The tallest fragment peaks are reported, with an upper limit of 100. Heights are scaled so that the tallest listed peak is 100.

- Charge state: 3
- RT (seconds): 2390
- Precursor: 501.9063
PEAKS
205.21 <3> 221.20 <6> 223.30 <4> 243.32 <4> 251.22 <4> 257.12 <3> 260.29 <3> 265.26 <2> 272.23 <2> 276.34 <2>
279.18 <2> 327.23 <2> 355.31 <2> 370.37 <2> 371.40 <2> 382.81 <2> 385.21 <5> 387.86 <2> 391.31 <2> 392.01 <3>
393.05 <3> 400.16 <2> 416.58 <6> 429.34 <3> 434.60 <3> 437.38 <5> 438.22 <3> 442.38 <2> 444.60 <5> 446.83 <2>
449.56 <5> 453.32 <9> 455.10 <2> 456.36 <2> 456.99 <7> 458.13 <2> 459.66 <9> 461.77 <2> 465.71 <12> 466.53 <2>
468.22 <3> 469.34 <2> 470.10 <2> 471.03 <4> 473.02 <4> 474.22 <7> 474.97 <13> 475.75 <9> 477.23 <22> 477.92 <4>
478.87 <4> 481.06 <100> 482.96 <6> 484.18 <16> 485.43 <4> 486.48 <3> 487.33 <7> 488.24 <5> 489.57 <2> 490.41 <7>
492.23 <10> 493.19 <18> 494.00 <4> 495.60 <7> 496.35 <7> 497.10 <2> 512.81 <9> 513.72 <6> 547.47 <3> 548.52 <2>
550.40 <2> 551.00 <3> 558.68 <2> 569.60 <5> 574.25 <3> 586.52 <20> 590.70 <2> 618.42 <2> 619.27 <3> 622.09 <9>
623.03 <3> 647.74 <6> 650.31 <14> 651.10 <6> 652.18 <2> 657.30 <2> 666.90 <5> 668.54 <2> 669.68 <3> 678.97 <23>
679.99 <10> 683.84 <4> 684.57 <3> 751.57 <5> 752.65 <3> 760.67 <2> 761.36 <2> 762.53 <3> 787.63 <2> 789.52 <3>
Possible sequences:
1) M(+15.99)GGAM(+15.99)APPMKDLPR, 0.95
Chemical formula: C62H106N18O19S3; Theoretical neutral mass: 1502.7044 Da; Precursor mass error: -4.9 ppm; Share of listed intensity explained: 19%; Organism: Homo sapiens; Residues whose order the peaks leave open: P7-D11, P13-R14
What each peak is: 272.23 -> y2 | 385.21 -> y3 | 477.23 -> y8++ | 512.81 -> y9++ | 586.52 -> y10++ | 622.09 -> y11++ | 650.31 -> y12++ | 678.97 -> y13++ | 453.32 -> y13+++

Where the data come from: This one is from Homo sapiens. Peptides were produced with trypsin as the protease. Acquired on LTQ Orbitrap Velos with CID. MS2 resolution: low (0.5 m/z tolerance).